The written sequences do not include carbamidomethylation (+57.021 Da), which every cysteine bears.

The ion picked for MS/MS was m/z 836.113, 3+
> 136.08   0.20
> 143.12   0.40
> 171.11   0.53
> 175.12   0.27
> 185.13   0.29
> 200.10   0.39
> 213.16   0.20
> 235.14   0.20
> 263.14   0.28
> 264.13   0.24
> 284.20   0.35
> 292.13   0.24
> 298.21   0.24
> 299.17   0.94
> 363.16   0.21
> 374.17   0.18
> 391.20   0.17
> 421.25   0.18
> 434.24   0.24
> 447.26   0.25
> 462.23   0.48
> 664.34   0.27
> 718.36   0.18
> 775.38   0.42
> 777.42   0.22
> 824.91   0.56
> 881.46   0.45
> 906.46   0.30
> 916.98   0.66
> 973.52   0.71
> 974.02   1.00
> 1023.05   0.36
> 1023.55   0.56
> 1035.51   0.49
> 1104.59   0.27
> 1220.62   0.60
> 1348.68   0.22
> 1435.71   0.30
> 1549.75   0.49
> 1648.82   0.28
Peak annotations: 175.12 -> y1 +R, 421.25 -> y3 +FV, 664.34 -> y5 +NE, 777.42 -> y6 +I, 906.46 -> y7 +E, 1035.51 -> y8 +E, 1220.62 -> y10 +GK, 1348.68 -> y11 +Q, 1435.71 -> y12 +S, 718.36 -> y12²⁺, 1549.75 -> y13 +N, 775.38 -> y13²⁺, 1648.82 -> y14 +V, 824.91 -> y14²⁺, 881.46 -> y15²⁺ +I, 916.98 -> y16²⁺ +A, 973.52 -> y17²⁺ +L, 1023.05 -> y18²⁺ +V, 1104.59 -> y19²⁺ +Y, 171.11 -> b2 +VA, 299.17 -> b3 +Q, 462.23 -> b4 +Y, 143.12 -> a2, 434.24 -> a4, 185.13 -> internal-LA, 200.10 -> internal-AQ, 213.16 -> internal-VL, 235.14 -> internal-YV-CO, 263.14 -> internal-YV, 264.13 -> internal-QY-CO, 284.20 -> internal-VLA, 292.13 -> internal-QY, 298.21 -> internal-LAI, 363.16 -> internal-AQY, 447.26 -> internal-YVLA, 136.08 -> Y immonium, 974.02 -> y17²⁺+i, 1023.55 -> y18²⁺+i
Match: VAQYVLAIVNSQGKEEINEFVR
Posterior probability: 99%
Alternatives: -
Elemental formula: C112H180N30O35; Calculated mass: 2505.3227 Da; Matched intensity: 98%; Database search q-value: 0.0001; Residues the ladder does not order: V1-A2, G13-K14, N18-E19, F20-V21

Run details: Protease: trypsin. Spectra were acquired by HCD fragmentation; the instrument was Orbitrap Exploris 480.